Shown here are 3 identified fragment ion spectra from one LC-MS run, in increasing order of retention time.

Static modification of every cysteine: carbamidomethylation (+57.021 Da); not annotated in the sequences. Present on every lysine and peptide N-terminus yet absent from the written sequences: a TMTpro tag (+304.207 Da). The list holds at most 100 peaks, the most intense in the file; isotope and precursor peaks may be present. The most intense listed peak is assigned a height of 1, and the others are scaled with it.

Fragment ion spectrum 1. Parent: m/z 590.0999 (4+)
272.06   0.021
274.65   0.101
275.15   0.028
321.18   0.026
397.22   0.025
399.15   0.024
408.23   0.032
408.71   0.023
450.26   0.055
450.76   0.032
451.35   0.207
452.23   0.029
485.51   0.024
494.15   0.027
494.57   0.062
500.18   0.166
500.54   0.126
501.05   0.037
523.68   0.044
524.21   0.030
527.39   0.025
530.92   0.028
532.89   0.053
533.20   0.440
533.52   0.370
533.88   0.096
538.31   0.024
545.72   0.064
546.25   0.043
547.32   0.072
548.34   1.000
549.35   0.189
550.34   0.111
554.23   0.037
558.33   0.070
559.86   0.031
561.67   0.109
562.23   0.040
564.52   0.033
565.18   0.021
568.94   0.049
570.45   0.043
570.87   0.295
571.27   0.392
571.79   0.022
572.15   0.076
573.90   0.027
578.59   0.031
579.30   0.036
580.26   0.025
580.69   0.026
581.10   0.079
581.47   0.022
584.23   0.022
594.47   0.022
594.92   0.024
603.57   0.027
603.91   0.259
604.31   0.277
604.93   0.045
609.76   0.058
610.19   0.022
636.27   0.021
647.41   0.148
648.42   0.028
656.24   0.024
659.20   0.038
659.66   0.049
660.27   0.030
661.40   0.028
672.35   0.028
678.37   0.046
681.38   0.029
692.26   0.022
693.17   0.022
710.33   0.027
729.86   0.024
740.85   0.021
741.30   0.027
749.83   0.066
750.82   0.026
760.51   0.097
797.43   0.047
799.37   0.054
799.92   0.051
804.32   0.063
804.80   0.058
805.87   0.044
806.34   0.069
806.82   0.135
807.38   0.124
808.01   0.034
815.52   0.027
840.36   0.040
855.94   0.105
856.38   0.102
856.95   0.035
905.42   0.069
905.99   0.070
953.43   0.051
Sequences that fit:
1. LTHNEFTITHVIVPK	99%
Explained intensity: 38%
Backbone bonds with an ion: 5 of 14
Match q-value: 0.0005
Stretches of unproven order: L1-H10
Fragment ions: 274.65: y2++ | 451.35: y1 | 452.23: y1 isotope | 500.54: b10+++ | 533.20: b11+++ | 548.34: y2 | 571.27: b12+++ | 604.31: b13+++ | 647.41: y3 | 648.42: y3 isotope | 760.51: y4 | 855.94: b12++

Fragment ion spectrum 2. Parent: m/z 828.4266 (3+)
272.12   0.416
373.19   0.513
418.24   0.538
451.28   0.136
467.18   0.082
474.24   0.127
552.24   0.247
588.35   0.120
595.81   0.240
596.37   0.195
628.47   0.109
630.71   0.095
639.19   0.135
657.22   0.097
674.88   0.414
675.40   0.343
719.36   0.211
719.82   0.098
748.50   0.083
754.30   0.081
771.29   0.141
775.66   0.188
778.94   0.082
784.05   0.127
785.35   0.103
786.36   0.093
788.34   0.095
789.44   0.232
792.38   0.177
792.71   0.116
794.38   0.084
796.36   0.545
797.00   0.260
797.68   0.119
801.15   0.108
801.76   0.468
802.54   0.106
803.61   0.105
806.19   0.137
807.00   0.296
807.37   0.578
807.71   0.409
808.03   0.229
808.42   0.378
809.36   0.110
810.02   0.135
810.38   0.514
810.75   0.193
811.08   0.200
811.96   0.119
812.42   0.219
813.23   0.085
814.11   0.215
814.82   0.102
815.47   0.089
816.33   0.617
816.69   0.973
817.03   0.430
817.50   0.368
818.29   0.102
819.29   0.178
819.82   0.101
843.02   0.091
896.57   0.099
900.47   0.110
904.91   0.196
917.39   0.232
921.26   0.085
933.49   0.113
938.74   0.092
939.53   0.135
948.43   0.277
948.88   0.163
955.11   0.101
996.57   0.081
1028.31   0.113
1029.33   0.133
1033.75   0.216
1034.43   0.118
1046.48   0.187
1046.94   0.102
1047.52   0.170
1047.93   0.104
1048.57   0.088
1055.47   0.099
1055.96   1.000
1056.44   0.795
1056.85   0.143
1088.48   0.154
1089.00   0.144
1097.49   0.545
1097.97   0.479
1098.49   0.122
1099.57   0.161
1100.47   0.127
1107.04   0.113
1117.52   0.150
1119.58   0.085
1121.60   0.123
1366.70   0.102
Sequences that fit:
1. IPISAFSTSSAAEQNSNTTPR	99%
Explained intensity: 30%
Backbone bonds with an ion: 13 of 20
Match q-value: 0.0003
Stretches of unproven order: P2-I3, S4-F6, S7-T8, S9-A11, P20-R21
Fragment ions: 272.12: y2 | 373.19: y3 | 418.24: b1 | 474.24: y4 | 588.35: y5 | 628.47: b3 | 674.88: b11-H2O++ | 675.40: y6 | 719.36: b12++ | 771.29: y7-H2O | 784.05: b13++ | 789.44: y7 | 904.91: b15++ | 917.39: y8 | 933.49: b6 | 948.43: b16++ | 1033.75: y20++ | 1046.48: y9 | 1055.96: b18++ | 1097.49: b19-H2O++ | 1117.52: y10 | 1121.60: b8 | 1366.70: b11

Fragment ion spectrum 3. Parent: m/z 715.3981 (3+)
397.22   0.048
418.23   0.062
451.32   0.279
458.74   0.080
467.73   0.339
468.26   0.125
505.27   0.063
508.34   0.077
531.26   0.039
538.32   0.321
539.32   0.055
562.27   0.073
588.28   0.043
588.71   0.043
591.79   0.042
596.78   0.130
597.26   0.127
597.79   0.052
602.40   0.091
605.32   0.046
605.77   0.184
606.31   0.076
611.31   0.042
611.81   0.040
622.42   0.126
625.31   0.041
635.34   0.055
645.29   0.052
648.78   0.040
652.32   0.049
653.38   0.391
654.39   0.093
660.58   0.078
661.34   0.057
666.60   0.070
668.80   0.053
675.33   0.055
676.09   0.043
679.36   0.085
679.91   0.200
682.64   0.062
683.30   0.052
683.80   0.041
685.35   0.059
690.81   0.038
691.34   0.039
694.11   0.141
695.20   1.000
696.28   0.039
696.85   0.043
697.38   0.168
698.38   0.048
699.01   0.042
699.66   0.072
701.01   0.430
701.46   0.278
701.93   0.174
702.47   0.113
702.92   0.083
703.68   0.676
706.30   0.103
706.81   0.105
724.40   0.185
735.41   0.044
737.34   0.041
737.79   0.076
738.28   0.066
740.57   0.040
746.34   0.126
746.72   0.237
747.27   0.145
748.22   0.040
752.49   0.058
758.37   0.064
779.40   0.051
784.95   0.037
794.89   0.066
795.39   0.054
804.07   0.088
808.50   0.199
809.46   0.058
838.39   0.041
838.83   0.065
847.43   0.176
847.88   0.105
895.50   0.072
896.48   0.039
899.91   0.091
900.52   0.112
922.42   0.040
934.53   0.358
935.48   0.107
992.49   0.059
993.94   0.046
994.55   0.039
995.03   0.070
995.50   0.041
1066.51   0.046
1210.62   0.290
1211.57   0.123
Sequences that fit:
1. IYNISGNGSPLADSK	99%
Explained intensity: 43%
Backbone bonds with an ion: 10 of 14
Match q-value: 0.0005
Stretches of unproven order: Y2-N3, G6-N7, G8-S9, P10-L11
Fragment ions: 418.23: b1 | 451.32: y1 | 467.73: y6++ | 538.32: y2 | 539.32: y2 isotope | 596.78: y9++ or b9-H2O++ | 605.77: b9++ | 625.31: y10++ | 635.34: y3-H2O | 653.38: y3 | 668.80: y11++ | 695.20: b3 | 696.28: b3 isotope | 706.30: y4-H2O | 724.40: y4 | 746.72: b12++ | 804.07: b13++ | 808.50: b4 | 809.46: b4 isotope | 847.43: b14++ | 895.50: b5 | 896.48: b5 isotope | 934.53: y6 | 1066.51: b7 | 1210.62: b9 | 1211.57: b9 isotope

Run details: organism=Homo sapiens. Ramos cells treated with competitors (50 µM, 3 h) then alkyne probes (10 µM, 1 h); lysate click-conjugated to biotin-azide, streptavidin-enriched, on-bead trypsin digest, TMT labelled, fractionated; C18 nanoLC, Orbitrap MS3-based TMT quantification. Sample conditions: strain: Ramos; material: cells; extract: streptavidin enrichment of probe-labelled proteins (protein-directed ABPP); method: TMT multiplex, MS3, Orbitrap; multiplexed conditions: DMSO or competitors FWG-1A, FWG-1B, FWG-2A, FWG-2B (50 µM, 3 h) followed by alkyne probes FWG-3A, FWG-3B, FWG-4A, FWG-4B (10 µM, 1 h); fraction: 09. Proteins were cut into peptides with trypsin. MS/MS fragmentation: CID. Fragment tolerance: 0.5 m/z.